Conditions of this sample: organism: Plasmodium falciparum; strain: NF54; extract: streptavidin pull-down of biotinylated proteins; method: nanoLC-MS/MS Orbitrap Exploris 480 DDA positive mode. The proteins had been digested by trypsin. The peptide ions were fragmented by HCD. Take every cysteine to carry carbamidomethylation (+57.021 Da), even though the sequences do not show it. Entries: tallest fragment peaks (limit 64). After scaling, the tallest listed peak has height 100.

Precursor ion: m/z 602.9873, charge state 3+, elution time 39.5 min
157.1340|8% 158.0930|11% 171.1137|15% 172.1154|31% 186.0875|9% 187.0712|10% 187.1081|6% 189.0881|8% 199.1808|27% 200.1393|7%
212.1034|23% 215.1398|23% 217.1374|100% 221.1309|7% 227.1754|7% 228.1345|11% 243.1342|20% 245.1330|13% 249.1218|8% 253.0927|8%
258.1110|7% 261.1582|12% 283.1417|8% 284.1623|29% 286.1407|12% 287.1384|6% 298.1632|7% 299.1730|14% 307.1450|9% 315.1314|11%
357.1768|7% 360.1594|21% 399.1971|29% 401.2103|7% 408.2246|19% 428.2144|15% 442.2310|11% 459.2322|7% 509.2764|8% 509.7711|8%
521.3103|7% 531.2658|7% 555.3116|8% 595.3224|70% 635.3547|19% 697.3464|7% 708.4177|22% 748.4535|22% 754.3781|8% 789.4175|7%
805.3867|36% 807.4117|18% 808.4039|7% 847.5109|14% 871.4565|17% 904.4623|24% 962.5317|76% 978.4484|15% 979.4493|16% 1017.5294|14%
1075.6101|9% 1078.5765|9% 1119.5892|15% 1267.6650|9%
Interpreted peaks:
  399.1971 y3 +HDK
  595.3224 y5 +PV
  298.1632 y5^2
  708.4177 y6 +L
  871.4565 y7 +Y
  509.7711 y8^2 +F
  1119.5892 y9 +T
  243.1342 b2 +IE
  357.1768 b3 +N
  428.2144 b4 +A
  789.4175 b7 +LFT
  215.1398 a2
  299.1730 internal-NAL
  315.1314 internal-ENA
  509.2764 internal-LFTF
Peptide matches:
  IENALFTFYLPVHDK	0.99
Mods: none
Elemental formula: C87H127N19O23
Error: +2.7 ppm
Share of listed intensity explained: 26%
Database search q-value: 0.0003
Neutral mass: 1805.940 Da
Order not fixed by the main ion series: I1-E2, L5-F6, P11-V12, H13-K15
Further peaks fit a co-eluting peptide: MIDVINIFNK [z=2] - b2 245.1330, y2 261.1582, b3 360.1594, y3 408.2246, y4 521.3103, y5 635.3547, y8 962.5317, y9 1075.6101